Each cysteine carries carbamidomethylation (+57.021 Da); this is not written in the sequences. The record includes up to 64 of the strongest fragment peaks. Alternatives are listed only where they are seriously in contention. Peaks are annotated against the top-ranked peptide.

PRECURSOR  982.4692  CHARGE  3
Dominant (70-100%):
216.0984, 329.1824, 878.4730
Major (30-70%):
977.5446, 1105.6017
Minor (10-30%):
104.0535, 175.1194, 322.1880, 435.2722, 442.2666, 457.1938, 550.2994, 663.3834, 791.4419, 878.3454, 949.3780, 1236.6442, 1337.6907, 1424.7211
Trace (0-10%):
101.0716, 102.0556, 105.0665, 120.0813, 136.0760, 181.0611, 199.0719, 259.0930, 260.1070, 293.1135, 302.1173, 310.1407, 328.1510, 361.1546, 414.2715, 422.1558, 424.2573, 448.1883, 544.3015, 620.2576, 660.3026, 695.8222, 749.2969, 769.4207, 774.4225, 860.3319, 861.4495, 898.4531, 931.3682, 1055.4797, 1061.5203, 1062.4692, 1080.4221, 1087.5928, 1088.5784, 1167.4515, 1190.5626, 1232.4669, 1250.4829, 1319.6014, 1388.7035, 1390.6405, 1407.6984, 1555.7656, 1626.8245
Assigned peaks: 175.1194 y1 | 322.1880 y2 | 435.2722 y3 | 550.2994 y4 | 663.3834 y5 | 791.4419 y6 | 878.4730 y7 | 977.5446 y8 | 1105.6017 y9 | 1236.6442 y10 | 1337.6907 y11 | 1424.7211 y12 | 1555.7656 y13 | 216.0984 b2 | 329.1824 b3 | 442.2666 b4 | 898.4531 b8 | 1061.5203 b9 | 1190.5626 b10 | 1319.6014 b11 | 1390.6405 b12 | 774.4225 y6-NH3 | 861.4495 y7-NH3 | 1087.5928 y9-H2O | 1088.5784 y9-NH3 | 544.3015 y9-H2O++ | 1407.6984 y12-NH3 | 199.0719 b2-NH3 | 424.2573 b4-H2O | 414.2715 a4 | 259.0930 internal-EE | 260.1070 internal-MQ | 293.1135 internal-EY | 310.1407 internal-PTE-H2O | 328.1510 internal-PTE | 361.1546 internal-TMQ | 422.1558 internal-EEY | 448.1883 internal-STMQ | 457.1938 internal-PTEE | 620.2576 internal-PTEEY | 749.2969 internal-PTEEYE | 101.0716 Q immonium | 102.0556 E immonium | 104.0535 M immonium | 120.0813 F immonium | 136.0760 Y immonium
What it could be:
* SQILPTEEYEEAMSTMQVSQLDLFR: firm
Formula: C127H201N31O45S2
Error: +0.8 ppm
Protein match: Transmembrane prolyl 4-hydroxylase (P4HTM, Q9NXG6)
Location: 171-195
Precursor neutral mass: 2944.386 Da

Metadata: Sample origin: Homo sapiens. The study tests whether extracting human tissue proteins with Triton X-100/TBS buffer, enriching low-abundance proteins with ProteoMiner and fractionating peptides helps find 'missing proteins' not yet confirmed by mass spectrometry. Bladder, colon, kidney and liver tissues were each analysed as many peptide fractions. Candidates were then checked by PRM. Recorded for this sample: material: kidney tissue; method: LC-MS/MS, Q Exactive HF. Digest: trypsin. Fragmentation method: HCD.